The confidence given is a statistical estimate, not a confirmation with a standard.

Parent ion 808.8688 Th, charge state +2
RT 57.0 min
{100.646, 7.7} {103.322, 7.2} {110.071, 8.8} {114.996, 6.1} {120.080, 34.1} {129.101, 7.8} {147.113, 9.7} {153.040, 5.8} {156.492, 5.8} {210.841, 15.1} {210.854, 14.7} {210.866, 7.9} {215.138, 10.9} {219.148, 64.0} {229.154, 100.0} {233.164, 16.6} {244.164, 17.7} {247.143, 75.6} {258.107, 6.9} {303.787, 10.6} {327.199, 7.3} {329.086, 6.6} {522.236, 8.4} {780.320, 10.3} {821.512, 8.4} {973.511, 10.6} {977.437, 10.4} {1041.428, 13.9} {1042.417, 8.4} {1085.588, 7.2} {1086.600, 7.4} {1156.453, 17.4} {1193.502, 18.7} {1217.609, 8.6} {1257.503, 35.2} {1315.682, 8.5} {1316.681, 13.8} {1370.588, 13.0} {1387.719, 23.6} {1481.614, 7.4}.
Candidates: {"VFITDNFEEMM(+15.99)PK": "uncertain", "VFITDNFEEM(+15.99)MPK": "uncertain"}
These differ only in where the modification sits.
Protein match: Endoplasmin-like (LOC116304863, A0A6P8IX34) | Residues: 452-464
Peak assignments (top candidate):
F immonium	120.08
y1-H2O	129.10
y1	147.11
int. IT	215.14
a2	219.15
y2	244.16
b2	247.14
y3-CH4SO	327.20
y4	522.24
y6	780.32
y8-CH4SO	977.44
y8	1041.43
y9	1156.45
y10-CH4SO	1193.50
y10	1257.50
y11	1370.59

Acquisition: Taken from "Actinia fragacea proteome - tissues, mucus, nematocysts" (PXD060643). Sample: Actinia fragacea. enzyme=trypsin. MS2 spectra: HCD, acquired on Q Exactive HF.